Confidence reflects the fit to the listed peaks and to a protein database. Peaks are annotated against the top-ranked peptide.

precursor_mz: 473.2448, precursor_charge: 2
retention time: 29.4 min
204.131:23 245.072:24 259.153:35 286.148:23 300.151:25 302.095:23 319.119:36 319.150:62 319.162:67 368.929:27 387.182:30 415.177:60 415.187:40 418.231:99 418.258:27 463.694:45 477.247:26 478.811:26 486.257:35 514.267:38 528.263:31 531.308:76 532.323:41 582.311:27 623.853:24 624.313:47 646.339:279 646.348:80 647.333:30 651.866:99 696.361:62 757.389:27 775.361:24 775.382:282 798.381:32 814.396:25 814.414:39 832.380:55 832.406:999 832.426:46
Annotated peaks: 204.13 = y2, 300.15 = b3, 319.16 = y3, 415.19 = b4, 418.23 = y4, 528.26 = b5, 531.31 = y5, 646.34 = y6, 775.38 = y7, 814.40 = y8-H2O, 832.41 = y8
Candidates, best first:
#1 LGEDLVDGK: 0.99
Modified residues: none; Formula: C40H68N10O16; Calculated monoisotopic mass: 944.4815 Da; Mass error: -6.8 ppm; Bonds covered: 7 of 8; Protein match: Potassium-transporting ATPase ATP-binding subunit (NEF87_001576, A0ABY6HPD0); Position in protein: 397-405; Species: Candidatus Lokiarchaeum; Precursor neutral mass: 944.475 Da; Order not shown by the fragments: G8-K9

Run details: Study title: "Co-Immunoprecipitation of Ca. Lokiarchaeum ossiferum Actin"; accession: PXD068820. The sample originates from Candidatus Lokiarchaeum ossiferum. Sample details: material: formaldehyde-crosslinked cell lysate; treatment: IgG beads (control); extract: immunoprecipitation, on-bead digest. The digest was prepared with trypsin. Spectra from timsTOF HT.